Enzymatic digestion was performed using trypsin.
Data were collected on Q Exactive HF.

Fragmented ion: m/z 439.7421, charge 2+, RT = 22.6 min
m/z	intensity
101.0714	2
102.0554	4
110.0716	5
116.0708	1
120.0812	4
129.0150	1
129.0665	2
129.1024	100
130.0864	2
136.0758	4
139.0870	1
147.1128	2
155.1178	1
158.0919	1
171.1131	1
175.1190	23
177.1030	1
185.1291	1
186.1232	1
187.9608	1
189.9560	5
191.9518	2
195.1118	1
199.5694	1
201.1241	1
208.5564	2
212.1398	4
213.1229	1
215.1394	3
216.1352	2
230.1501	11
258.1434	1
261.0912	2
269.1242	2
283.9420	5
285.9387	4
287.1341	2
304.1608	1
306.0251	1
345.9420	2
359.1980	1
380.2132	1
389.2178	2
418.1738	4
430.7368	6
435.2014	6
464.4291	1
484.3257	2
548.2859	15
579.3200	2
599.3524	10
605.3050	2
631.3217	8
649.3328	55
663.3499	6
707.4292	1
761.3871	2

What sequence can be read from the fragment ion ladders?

With m/z 439.7421 and charge 2+, the precursor has a neutral mass of 877.470 Da.

y series, reading in from the C-terminus, initial value water plus a proton (19.018):
y1 175.1190: +156.1012 = R
y2 304.1608: +129.0418 = E
y3 435.2014: +131.0406 = M
y4 548.2859: +113.0845 = L/I
y5 649.3328: +101.0469 = T
Between the last y ion and the whole peptide (MH+): 229.14 = a gap that may be K + T (this step gives no order)

Sequence with mass gaps: [229.14]TLMER. Any L could be I.

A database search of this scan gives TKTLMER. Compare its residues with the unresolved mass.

229.14 Da is TK, whose residues add up to 229.143.
Peptide mass: 877.469 Da (calculated).

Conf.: near certain
What each peak is: 102.0554 imm E; 158.0919 y1-NH3; 175.1190 y1; 212.1398 b2-H2O; 213.1229 b2-NH3; 215.1394 int TL; 230.1501 b2; 261.0912 int ME; 287.1341 y2-NH3; 304.1608 y2; 380.2132 y6-H2O++; 389.2178 y6++; 418.1738 y3-NH3; 430.7368 precursor-H2O++; 435.2014 y3; 548.2859 y4; 631.3217 y5-H2O; 649.3328 y5